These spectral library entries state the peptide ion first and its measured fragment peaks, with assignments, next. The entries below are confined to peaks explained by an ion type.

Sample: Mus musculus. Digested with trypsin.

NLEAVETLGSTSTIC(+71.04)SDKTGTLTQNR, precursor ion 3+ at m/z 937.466
```text
- 102.055; I=9 <imm E>
- 175.119; I=9 <y1>
- 200.139; I=75 <a2>
- 201.087; I=8 <internal EA>
- 211.107; I=13 <b2-NH3>
- 228.134; I=78 <b2>
- 314.171; I=8 <internal LEA>
- 340.150; I=9 <b3-NH3>
- 357.176; I=51 <b3>
- 411.183; I=12 <b4-NH3>
- 428.213; I=49 <b4>
- 518.266; I=11 <y4>
- 527.281; I=16 <b5>
- 697.839; I=14 <y12(2+)>
- 754.379; I=8 <y13(2+)>
- 789.419; I=22 <y7>
- 848.419; I=11 <y15(2+)>
- 890.467; I=25 <y8>
- 898.944; I=13 <y16(2+)>
- 942.460; I=23 <y17(2+)>
- 961.963; I=9 <y18-H2O(2+)>
- 970.970; I=100 <y18(2+)>
- 1018.559; I=22 <y9>
- 1027.512; I=37 <y19(2+)>
- 1069.031; I=7 <y20-H2O(2+)>
- 1078.035; I=44 <y20(2+)>
- 1134.047; I=20 <y21-NH3(2+)>
- 1142.561; I=59 <y21(2+)>
- 1183.095; I=7 <y22-H2O(2+)>
- 1192.096; I=32 <y22(2+)>
- 1220.619; I=19 <y11>
- 1227.613; I=32 <y23(2+)>
- 1283.618; I=7 <y24-NH3(2+)>
- 1292.131; I=19 <y24(2+)>
- 1394.670; I=42 <y12>
- 1507.755; I=8 <y13>
```
Probability correct: 90%